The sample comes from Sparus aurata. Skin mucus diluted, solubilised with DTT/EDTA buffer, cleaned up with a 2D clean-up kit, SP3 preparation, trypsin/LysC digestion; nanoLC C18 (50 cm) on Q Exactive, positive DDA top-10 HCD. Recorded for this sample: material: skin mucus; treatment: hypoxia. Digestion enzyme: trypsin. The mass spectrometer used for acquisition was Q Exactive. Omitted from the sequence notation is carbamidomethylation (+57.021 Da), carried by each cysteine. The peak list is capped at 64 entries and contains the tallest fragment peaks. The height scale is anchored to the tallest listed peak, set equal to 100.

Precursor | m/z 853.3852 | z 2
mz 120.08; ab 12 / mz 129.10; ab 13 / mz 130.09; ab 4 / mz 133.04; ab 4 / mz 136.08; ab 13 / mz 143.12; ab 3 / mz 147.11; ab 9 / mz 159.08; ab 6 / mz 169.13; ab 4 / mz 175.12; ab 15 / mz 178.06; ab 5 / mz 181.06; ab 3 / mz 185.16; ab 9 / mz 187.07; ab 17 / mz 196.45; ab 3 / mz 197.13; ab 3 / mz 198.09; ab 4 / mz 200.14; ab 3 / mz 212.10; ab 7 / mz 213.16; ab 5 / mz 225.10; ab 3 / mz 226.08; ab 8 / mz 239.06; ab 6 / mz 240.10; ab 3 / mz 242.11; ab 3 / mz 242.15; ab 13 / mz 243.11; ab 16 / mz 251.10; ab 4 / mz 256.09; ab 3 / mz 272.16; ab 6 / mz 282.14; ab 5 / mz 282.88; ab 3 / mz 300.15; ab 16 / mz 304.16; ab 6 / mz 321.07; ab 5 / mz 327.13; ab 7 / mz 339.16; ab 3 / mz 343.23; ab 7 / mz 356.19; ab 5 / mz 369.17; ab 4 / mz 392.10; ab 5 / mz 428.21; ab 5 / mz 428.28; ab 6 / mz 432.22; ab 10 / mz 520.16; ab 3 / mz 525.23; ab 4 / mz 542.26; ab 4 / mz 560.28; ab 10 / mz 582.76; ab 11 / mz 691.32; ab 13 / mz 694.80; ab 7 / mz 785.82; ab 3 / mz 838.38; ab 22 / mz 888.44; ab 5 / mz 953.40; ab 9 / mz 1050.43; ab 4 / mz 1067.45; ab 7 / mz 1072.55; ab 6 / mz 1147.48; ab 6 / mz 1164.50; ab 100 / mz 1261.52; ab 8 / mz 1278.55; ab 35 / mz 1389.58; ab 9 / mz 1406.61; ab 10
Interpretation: DAIQNPNDFMQQER
How sure: 0.99
Not ruled out: -
Modifications: none
Formula: C70H108N22O26S
Calculated monoisotopic mass: 1704.7526 Da
Precursor error: +1.9 ppm
Explained intensity: 71%
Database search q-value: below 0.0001
Taxon: Sparus aurata
Residues whose order the peaks leave open: D1-A2
Explained peaks:
1164.50  y9
1278.55  y10
838.38  y6
187.07  b2
243.11  QN internal
300.15  b3
175.12  y1
691.32  y5
242.15  IQ internal
120.08  imm F
582.76  y9 2+
432.22  y3
560.28  y4
1406.61  y11
1389.58  y11-NH3
953.40  y7
1261.52  y10-NH3
212.10  NP internal
327.13  PND internal
1067.45  y8
694.80  y11-H2O 2+
272.16  a3
159.08  a2
304.16  y2
1147.48  y9-NH3
356.19  IQN internal
428.21  b4
282.14  b3-H2O
1050.43  y8-NH3
525.23  b5-NH3
542.26  b5